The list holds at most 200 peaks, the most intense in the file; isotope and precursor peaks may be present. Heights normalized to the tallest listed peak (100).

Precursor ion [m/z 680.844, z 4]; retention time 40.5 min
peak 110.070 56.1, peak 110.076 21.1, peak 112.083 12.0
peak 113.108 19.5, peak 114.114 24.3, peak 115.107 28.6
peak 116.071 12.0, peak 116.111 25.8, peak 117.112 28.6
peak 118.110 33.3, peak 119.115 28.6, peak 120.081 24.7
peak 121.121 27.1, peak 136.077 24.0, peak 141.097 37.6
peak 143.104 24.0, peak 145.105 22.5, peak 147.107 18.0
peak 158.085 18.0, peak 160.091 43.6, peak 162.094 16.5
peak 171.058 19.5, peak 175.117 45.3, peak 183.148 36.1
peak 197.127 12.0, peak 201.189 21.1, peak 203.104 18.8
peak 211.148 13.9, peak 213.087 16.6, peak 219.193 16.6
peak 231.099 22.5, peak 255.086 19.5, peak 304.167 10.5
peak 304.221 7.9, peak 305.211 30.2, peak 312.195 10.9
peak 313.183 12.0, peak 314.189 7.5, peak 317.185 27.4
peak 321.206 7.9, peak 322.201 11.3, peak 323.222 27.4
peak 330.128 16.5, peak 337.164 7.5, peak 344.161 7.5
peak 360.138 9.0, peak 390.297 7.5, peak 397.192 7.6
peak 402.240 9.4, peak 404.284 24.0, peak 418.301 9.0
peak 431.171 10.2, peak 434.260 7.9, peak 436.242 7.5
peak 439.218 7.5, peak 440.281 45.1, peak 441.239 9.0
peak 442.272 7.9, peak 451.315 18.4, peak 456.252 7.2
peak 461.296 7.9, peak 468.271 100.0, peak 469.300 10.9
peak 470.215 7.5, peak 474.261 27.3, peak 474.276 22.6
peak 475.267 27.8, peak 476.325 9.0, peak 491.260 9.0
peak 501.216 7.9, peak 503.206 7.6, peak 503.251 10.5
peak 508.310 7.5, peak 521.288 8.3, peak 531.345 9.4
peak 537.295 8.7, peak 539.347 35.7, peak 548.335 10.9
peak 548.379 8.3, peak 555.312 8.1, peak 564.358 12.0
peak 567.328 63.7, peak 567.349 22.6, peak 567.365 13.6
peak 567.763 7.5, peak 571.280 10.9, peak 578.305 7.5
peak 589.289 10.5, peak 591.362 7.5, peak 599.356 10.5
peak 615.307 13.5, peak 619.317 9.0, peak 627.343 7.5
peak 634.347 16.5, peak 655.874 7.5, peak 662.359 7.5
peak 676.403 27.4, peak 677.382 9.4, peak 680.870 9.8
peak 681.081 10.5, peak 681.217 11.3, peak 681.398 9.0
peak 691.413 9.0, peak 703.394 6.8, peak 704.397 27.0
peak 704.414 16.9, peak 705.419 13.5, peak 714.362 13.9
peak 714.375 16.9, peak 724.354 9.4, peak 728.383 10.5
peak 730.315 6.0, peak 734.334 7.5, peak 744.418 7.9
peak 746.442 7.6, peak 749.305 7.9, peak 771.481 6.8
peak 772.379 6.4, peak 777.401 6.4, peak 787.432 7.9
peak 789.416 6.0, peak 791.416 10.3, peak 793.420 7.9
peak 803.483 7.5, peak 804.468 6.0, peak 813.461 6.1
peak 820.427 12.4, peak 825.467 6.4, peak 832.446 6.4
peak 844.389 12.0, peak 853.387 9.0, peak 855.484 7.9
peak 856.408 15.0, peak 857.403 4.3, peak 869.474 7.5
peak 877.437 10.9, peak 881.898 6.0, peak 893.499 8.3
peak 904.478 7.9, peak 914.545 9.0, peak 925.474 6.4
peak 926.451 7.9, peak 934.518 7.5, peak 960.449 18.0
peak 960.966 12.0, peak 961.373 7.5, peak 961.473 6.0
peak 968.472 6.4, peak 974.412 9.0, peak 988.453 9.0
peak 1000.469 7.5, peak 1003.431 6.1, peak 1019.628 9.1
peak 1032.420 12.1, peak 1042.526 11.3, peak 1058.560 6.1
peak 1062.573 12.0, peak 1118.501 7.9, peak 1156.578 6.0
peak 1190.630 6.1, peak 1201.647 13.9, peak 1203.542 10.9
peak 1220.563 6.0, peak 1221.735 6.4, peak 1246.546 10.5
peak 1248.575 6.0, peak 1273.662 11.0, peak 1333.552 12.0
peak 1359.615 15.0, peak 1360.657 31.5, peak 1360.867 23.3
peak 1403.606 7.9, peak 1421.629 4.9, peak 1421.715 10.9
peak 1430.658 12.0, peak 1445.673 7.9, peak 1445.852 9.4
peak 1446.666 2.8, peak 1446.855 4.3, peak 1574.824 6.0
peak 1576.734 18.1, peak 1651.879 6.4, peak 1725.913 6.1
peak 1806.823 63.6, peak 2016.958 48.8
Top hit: (+304.21)-YVHPLTEEAIEEMERDGLER, 0.99
Modifications: an iTRAQ 8-plex tag on the N-terminus | Chemical formula: C110[13C]7H186N31[15N]O40S | Calculated monoisotopic mass: 2719.3430 Da | Matched intensity: 37% | Protein match: Ferrochelatase, mitochondrial (Fech, P22315) | Order taken from the database: A9-E11, M13-R15, G17-L18
Fragment matches:
468.27  b1
1806.82  y15
110.07  imm(H)
2016.96  y17
175.12  y1
440.28  a1
539.35  a2
118.11  reporter ion
305.21  whole tag
115.11  reporter ion
117.11  reporter ion
119.12  reporter ion
676.40  a3
474.26  y4
121.12  reporter ion
704.40  b3
116.11  reporter ion
114.11  reporter ion
136.08  imm(Y)
567.35  b2
113.11  reporter ion
1576.73  y13
960.45  y16 2+
330.13  internal-EEA
1359.62  y11-NH3
844.39  y14-H2O 2+
1430.66  y12-NH3
1273.66  b8
571.28  y5-H2O
503.25  y8 2+
304.17  y2
589.29  y5
1246.55  y10-NH3
724.35  y12 2+
360.14  internal-TEE
914.55  b5
853.39  y14 2+
988.45  y8-NH3
567.76  y9 2+
1000.47  y17-NH3 2+
456.25  y4-H2O

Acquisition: Sample: Mus musculus. Sample details: material: cultured fibroblast cells; time: 24 h treatment; medium: DMEM with 10% fetal bovine serum; mixed in run: normal NIH-3T3 and Ras-transformed NIH-3T3 cells treated with vehicle (DMSO), geldanamycin, PU-H71 or pochoxime A. Digestion enzyme: trypsin. Source instrument: TripleTOF 5600.